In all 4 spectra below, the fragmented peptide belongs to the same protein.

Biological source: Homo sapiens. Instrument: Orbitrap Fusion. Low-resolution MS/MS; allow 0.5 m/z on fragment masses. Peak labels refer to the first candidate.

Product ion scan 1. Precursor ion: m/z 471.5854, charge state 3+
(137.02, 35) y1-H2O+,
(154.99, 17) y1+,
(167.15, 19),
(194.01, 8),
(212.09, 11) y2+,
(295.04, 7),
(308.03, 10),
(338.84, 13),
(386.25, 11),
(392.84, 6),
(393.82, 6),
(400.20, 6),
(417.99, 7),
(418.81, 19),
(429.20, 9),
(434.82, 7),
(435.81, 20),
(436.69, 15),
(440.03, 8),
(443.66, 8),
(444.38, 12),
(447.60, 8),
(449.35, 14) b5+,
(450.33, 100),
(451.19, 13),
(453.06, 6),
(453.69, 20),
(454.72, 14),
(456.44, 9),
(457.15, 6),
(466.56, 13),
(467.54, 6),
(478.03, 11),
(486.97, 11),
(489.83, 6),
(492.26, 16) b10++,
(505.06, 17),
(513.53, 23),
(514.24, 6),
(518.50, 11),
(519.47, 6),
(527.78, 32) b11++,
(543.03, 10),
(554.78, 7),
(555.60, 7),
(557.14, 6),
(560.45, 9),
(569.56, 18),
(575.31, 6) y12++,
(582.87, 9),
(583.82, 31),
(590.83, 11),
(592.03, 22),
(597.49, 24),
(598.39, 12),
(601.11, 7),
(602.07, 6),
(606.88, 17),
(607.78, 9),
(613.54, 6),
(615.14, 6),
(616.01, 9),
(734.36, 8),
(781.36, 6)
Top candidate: R[+10.0083]PAGGR[+10.0083]PSPSAM[+15.9949]GK[+8.0142], 0.99

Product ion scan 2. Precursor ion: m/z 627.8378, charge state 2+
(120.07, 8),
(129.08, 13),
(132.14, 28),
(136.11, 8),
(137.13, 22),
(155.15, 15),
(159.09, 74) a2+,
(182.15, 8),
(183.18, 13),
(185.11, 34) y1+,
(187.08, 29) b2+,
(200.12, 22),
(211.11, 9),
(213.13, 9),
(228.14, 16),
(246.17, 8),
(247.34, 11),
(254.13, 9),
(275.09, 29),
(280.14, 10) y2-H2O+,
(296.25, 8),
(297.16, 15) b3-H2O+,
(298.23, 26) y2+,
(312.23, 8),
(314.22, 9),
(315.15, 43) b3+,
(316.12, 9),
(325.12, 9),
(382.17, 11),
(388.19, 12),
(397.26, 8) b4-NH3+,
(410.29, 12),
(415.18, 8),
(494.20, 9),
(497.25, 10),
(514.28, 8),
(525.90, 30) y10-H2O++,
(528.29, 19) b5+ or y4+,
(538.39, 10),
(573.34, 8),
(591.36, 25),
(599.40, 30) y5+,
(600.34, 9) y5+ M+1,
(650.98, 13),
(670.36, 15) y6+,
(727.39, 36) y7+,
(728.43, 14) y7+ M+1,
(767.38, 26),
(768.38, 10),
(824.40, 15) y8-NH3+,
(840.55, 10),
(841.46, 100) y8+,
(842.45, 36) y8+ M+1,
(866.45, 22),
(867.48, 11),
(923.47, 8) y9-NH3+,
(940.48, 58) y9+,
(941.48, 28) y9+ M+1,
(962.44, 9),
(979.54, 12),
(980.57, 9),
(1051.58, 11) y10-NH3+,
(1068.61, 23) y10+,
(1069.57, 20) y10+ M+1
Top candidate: SVQVNGAATELR[+10.0083], 0.99

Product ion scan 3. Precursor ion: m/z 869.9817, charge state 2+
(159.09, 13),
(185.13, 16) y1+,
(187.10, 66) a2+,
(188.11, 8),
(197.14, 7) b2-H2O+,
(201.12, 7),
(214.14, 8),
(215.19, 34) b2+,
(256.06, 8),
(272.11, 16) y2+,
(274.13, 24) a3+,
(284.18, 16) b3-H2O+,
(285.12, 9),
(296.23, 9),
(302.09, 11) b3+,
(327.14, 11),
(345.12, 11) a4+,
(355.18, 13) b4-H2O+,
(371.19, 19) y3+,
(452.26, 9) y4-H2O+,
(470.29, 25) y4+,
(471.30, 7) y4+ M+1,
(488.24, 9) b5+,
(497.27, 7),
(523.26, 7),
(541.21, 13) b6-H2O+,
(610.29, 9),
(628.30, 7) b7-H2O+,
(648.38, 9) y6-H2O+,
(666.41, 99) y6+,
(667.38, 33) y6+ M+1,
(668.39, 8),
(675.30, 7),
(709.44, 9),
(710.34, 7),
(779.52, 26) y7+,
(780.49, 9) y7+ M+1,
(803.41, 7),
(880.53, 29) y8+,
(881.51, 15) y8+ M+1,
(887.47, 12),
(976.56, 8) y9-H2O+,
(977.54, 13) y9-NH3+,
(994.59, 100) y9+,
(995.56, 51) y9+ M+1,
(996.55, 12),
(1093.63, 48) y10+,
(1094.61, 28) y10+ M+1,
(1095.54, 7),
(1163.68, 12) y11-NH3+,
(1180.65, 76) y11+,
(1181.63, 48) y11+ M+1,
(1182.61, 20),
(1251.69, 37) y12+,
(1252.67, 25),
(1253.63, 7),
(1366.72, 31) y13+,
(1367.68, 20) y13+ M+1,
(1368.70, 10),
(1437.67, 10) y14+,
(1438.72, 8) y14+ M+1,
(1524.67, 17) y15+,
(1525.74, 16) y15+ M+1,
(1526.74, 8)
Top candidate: TLSADASVNTLPVVVSR[+10.0083], 0.99

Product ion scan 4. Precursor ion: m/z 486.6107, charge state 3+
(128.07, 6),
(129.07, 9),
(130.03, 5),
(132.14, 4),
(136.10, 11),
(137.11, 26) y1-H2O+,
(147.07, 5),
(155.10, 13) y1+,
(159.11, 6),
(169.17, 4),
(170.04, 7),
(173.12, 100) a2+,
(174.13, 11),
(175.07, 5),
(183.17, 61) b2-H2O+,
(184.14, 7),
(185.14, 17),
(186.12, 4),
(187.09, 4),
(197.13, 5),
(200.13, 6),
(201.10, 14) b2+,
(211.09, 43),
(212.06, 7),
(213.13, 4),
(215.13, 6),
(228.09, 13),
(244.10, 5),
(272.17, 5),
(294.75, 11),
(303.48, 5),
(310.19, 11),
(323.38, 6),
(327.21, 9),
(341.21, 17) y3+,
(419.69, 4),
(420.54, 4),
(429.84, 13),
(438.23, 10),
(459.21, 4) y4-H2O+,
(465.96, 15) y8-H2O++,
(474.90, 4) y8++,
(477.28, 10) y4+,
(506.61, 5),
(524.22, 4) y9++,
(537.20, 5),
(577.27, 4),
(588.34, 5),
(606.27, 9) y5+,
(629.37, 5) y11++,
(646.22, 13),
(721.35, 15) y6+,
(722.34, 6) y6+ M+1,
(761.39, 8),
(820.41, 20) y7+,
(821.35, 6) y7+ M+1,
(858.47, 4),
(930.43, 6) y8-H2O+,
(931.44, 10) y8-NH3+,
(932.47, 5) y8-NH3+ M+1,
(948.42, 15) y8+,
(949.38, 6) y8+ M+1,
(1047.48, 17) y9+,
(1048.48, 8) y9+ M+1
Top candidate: SLPLVQVDEK[+8.0142]GEK[+8.0142], 0.99

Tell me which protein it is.
La-related protein 4B (LARP4B, Q92615).

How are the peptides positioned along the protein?
SLPLVQVDEKGEK (216-228), TLSADASVNTLPVVVSR (566-582), SVQVNGAATELR (635-646), RPAGGRPSPSAMGK (711-724).

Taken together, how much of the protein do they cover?
covered=56; length=738 residues; coverage=8%